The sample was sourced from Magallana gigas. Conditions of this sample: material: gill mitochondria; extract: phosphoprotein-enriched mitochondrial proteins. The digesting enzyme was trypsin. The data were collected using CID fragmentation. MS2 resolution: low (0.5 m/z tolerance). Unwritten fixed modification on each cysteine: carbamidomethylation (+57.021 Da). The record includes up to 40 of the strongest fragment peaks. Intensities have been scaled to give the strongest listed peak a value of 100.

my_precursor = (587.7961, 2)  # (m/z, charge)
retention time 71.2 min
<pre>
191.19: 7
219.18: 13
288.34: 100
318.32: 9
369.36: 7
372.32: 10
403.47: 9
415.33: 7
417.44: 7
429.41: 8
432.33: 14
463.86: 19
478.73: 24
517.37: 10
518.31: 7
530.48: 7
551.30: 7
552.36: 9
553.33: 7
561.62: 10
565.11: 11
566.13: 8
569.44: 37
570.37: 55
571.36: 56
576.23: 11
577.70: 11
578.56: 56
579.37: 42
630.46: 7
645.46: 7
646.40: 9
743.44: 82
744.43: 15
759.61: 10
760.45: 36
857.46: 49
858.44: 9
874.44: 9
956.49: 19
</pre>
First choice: AFVNPQDLDR (99%)
PTMs: none
Formula: C51H79N15O17
Monoisotopic mass: 1173.5778 Da
Share of listed intensity explained: 43%
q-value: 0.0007
Stretches of unproven order: L8-R10
Fragment ions: 191.19 -> a2 | 219.18 -> b2 | 318.32 -> b3 | 372.32 -> y6++ | 403.47 -> y3 | 415.33 -> b4-NH3 | 429.41 -> y7++ | 432.33 -> b4 | 478.73 -> y8++ | 518.31 -> y4 | 552.36 -> y9++ | 578.56 -> parent-H2O++ | 646.40 -> y5 | 743.44 -> y6 | 744.43 -> y6 M+1 | 857.46 -> y7 | 858.44 -> y7 M+1 | 956.49 -> y8